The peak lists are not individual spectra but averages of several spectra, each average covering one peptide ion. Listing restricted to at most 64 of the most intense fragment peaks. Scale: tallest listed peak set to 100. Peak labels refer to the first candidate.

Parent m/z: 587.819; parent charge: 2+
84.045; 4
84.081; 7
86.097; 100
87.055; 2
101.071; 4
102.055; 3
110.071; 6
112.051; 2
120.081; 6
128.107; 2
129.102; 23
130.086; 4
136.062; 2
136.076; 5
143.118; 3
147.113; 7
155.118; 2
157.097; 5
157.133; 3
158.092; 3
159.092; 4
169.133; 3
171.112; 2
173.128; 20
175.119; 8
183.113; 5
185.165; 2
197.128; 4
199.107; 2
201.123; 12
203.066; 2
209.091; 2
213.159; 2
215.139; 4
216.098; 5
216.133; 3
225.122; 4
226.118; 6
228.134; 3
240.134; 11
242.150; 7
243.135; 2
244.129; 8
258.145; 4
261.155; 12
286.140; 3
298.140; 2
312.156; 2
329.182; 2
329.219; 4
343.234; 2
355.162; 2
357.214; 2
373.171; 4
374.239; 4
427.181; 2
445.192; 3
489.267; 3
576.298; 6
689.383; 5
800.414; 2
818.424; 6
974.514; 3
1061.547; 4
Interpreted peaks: 147.113 [y1 +K] | 261.155 [y2 +N] | 374.239 [y3 +I] | 489.267 [y4 +D] | 576.298 [y5 +S] | 689.383 [y6 +L] | 818.424 [y7 +E] | 974.514 [y9 +GV] | 1061.547 [y10 +S] | 201.123 [b2 +IS] | 258.145 [b3 +G] | 357.214 [b4 +V] | 129.102 [y1-H2O] | 130.086 [y1-NH3] | 244.129 [y2-NH3] | 800.414 [y7-H2O] | 183.113 [b2-H2O] | 240.134 [b3-H2O] | 173.128 [a2] | 329.219 [a4] | 157.097 [GV internal] | 203.066 [SD internal] | 215.139 [EL-CO internal] | 225.122 [EL-H2O internal] | 228.134 [IN internal] | 243.135 [EL internal] | 286.140 [GVE internal] | 373.171 [SGVE internal] | 445.192 [ELSD internal] | 84.045 [imm(E-H2O)] | 84.081 [imm(K-NH3)] | 86.097 [imm(L/I)] | 87.055 [imm(N)] | 102.055 [imm(E)]
Putative peptide: ISGVELSDINK (confidence 99%)
Mods: none; Intensity explained: 75%; Backbone bonds with an ion: 10 of 10

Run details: Organism(s): Escherichia coli. The data were collected using HCD fragmentation.